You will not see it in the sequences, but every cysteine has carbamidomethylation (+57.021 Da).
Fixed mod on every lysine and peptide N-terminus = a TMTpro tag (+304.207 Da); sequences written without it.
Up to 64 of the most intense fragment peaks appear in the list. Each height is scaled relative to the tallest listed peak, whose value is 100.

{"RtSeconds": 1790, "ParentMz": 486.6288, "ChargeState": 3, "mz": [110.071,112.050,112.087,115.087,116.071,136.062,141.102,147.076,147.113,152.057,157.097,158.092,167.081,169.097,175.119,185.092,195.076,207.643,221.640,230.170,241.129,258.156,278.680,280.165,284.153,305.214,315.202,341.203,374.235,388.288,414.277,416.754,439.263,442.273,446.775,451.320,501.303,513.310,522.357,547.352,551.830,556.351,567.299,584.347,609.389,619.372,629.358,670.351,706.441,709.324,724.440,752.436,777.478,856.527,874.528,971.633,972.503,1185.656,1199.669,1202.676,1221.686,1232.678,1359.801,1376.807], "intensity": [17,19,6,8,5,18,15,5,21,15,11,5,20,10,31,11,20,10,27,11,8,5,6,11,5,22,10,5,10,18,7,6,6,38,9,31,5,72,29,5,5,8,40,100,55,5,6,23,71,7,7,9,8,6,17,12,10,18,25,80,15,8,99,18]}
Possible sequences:
1. HAAPAPSAK 99%
Modified residues: only the fixed ones; Elemental formula: C53[13C]14H110N14[15N]4O17; Precursor error: -0.1 ppm; Matched intensity: 48%; Bond coverage: 8 of 8; Protein match: Dihydropyrimidinase-related protein 1 (Crmp1, Q62950); Residues: 512-520; Taxon: Rattus norvegicus
Annotation: {"110.071": "immonium H", "141.102": "internal-AP-CO", "157.097": "internal-PS-CO", "167.081": "internal-PS-H2O", "169.097": "internal-AP", "185.092": "internal-PS", "221.640": "b1 2+", "305.214": "tag ion", "341.203": "b4 2+", "414.277": "a1", "442.273": "b1", "451.320": "y1", "513.310": "b2", "522.357": "y2", "556.351": "a3", "584.347": "b3", "609.389": "y3", "706.441": "y4", "724.440": "a5", "752.436": "b5", "777.478": "y5", "856.527": "y6-H2O", "874.528": "y6"}

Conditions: Organism of origin: Rattus norvegicus. Recorded for this sample: material: hippocampus; time: young adult (8 weeks old at start); extract: phosphopeptide enrichment; tmt mix: ethanol gavage and water gavage rats; fraction: 10. Proteolytic enzyme: trypsin. The instrument used was Q Exactive HF.